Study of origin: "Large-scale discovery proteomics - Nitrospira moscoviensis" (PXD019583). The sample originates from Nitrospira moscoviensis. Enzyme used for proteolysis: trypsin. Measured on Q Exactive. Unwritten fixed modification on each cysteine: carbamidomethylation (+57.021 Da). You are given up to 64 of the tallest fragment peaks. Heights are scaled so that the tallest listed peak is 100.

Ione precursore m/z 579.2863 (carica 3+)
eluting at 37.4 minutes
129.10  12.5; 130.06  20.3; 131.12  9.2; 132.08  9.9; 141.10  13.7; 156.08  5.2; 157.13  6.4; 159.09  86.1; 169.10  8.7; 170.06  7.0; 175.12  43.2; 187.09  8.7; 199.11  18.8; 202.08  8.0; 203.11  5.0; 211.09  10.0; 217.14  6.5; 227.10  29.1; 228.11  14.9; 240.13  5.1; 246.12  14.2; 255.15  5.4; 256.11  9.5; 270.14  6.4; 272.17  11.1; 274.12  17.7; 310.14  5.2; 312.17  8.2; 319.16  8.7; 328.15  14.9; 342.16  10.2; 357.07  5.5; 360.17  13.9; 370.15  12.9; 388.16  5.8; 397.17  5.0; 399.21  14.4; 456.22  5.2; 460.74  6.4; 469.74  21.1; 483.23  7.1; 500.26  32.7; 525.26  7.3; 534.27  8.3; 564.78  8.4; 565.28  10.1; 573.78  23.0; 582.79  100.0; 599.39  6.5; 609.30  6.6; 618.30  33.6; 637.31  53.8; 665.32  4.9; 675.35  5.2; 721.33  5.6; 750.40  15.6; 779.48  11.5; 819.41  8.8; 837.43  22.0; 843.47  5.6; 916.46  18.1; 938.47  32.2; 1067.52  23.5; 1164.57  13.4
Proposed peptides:
  GGSWLAPETSLHTSHR	99%
PTMs: none
Precursor error: -3.9 ppm
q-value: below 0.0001
Taxon: Nitrospira moscoviensis
Peak labels: [(582.79, "y10 2+"), (159.09, "imm(W)"), (637.31, "y5"), (175.12, "y1"), (618.30, "y11 2+"), (500.26, "y4"), (938.47, "y8"), (227.10, "int(PE)"), (1067.52, "y9"), (573.78, "y10-H2O 2+"), (837.43, "y7"), (469.74, "y8 2+"), (199.11, "int(PE-CO)"), (274.12, "int(SW)"), (750.40, "y6"), (328.15, "int(PET)"), (399.21, "y3"), (246.12, "int(SW-CO)"), (360.17, "a4"), (141.10, "int(AP-CO)"), (1164.57, "y10"), (370.15, "b4-H2O"), (256.11, "int(SW-H2O)"), (819.41, "y7-H2O"), (169.10, "int(AP)"), (319.16, "y5 2+"), (534.27, "y9 2+"), (312.17, "y2"), (202.08, "b3"), (525.26, "y9-H2O 2+"), (483.23, "b5-H2O"), (609.30, "y11-H2O 2+"), (460.74, "y8-H2O 2+"), (388.16, "b4"), (310.14, "int(PET-H2O)"), (665.32, "int(PETSLH)")]